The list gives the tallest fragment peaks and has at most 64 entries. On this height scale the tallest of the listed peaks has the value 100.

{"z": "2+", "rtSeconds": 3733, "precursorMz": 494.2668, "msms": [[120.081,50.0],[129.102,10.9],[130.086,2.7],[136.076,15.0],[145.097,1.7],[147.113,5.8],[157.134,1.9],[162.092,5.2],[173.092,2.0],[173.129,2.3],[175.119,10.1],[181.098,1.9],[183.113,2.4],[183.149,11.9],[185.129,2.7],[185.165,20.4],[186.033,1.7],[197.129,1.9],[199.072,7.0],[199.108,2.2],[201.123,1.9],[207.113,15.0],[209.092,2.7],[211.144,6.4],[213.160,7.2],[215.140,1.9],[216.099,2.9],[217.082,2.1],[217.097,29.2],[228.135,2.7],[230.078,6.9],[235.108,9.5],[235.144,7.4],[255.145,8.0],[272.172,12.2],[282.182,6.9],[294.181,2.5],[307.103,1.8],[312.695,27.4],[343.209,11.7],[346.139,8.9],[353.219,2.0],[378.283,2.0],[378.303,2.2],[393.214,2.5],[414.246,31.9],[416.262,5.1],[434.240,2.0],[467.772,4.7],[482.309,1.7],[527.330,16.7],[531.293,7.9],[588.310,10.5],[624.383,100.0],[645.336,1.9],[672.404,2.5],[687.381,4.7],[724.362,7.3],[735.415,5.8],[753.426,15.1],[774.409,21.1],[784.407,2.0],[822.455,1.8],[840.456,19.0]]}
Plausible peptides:
- FSEPLAAPR | 99%
Modifications: none
Precursor mass error: +0.5 ppm
Bonds covered: 8 of 8
Protein: Ubiquitin-like modifier-activating enzyme 1 (UBA1, P22314)
Location: 936-944
Specificity: one end was not made by the enzyme
Marked peaks: 175.119 is y1; 272.172 is y2; 343.209 is y3; 414.246 is y4; 527.330 is y5; 624.383 is y6; 312.695 is y6 2+; 753.426 is y7; 840.456 is y8; 235.108 is b2; 255.145 is y2-NH3; 735.415 is y7-H2O; 217.097 is b2-H2O; 346.139 is b3-H2O; 207.113 is a2; 157.134 is internal-LA-CO; 183.149 is internal-PL-CO; 185.129 is internal-LA; 199.072 is internal-SE-H2O; 211.144 is internal-PL; 217.082 is internal-SE; 282.182 is internal-PLA; 353.219 is internal-PLAA; 120.081 is imm F

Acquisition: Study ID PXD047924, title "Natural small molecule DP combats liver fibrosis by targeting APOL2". The origin of the sample is Homo sapiens. Recorded for this sample: strain: LX-2; material: hepatic stellate cell lysate (in vitro labeling); comparison: 20 µM DP-PT probe versus 20 µM DP-PT probe plus 100 µM DP. Enzyme used for proteolysis: trypsin. MS instrument: Q Exactive | fragmentation: HCD.